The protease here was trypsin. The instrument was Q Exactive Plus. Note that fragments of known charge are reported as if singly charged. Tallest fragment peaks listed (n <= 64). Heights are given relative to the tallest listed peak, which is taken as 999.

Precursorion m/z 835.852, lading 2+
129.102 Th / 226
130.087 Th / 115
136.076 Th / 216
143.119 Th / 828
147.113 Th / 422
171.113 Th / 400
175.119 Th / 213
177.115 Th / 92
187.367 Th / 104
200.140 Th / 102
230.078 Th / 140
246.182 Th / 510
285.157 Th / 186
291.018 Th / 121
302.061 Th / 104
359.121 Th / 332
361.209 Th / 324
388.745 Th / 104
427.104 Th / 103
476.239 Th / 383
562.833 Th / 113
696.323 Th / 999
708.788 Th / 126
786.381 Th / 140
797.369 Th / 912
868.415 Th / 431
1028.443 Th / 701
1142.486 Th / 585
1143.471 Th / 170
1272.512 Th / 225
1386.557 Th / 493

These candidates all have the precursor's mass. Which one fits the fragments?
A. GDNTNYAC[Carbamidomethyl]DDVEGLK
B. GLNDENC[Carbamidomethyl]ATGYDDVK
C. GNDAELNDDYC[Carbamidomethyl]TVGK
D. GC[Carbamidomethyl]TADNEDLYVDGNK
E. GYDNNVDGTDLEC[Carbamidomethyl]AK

Answer: B
The counts of b and y ions that match are 1 for A, 12 for B, 1 for C, 1 for D and 1 for E.

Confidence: 0.99
Peaks accounted for:
129.102  y(1)-H2O
130.087  y(1)-NH3
136.076  imm. Y
143.119  a(2)
147.113  y(1)
171.113  b(2)
230.078  int. ND
246.182  y(2)
285.157  b(3)
359.121  int. NDE
361.209  y(3)
476.239  y(4)
696.323  y(6)
797.369  y(7)
868.415  y(8)
1028.443  y(9)
1142.486  y(10)
1386.557  y(12)